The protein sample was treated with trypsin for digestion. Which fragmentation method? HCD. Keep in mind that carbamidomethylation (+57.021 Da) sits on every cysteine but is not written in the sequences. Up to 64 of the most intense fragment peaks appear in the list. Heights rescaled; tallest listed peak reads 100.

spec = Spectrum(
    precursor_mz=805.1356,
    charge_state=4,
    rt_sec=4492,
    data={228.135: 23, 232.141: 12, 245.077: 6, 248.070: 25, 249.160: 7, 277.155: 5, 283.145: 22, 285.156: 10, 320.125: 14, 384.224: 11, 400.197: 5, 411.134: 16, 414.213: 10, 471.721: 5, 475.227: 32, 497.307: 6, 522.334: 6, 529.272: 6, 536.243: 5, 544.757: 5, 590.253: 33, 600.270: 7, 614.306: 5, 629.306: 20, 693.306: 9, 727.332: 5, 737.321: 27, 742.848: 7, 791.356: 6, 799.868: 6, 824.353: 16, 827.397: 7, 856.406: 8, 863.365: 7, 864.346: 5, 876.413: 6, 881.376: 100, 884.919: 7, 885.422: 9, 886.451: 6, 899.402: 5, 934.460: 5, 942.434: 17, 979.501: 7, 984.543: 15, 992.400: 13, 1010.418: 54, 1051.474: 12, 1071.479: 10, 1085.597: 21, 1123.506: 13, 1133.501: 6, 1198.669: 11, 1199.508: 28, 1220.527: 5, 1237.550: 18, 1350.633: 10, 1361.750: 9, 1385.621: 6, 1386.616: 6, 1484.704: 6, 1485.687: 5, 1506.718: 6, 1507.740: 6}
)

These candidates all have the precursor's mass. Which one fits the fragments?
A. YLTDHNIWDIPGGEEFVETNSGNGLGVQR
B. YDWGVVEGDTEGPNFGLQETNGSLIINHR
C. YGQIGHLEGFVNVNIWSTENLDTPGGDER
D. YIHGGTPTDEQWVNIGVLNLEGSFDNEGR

D

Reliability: secure
Assigned peaks:
- NI internal, 228.135
- y2, 232.141
- DE internal, 245.077
- a2, 249.160
- b2, 277.155
- NIG internal, 285.156
- VNIG internal, 384.224
- WVN internal, 400.197
- b3, 414.213
- b9 2+, 471.721
- y4, 475.227
- b10 2+, 536.243
- y5, 590.253
- b11 2+, 600.270
- b6, 629.306
- b12 2+, 693.306
- y6, 737.321
- b13 2+, 742.848
- b14-NH3 2+, 791.356
- b14 2+, 799.868
- y7, 824.353
- b8, 827.397
- b15 2+, 856.406
- y8-H2O, 863.365
- y8-NH3, 864.346
- b16-NH3 2+, 876.413
- y8, 881.376
- b16 2+, 884.919
- b16 2+ isotope, 885.422
- b17 2+, 934.460
- b9, 942.434
- y9-H2O, 992.400
- y9, 1010.418
- b10, 1071.479
- y10, 1123.506
- y11-NH3, 1220.527
- y11, 1237.550
- y12, 1350.633
- b12, 1385.621
- b12 isotope, 1386.616
- y14, 1506.718
Another precursor seems to contribute: SCYLTGYLEYLVK (2+), giving b2 248.070, b3 411.134, y4 522.334, y8 984.543, y9 1085.597, y10 1198.669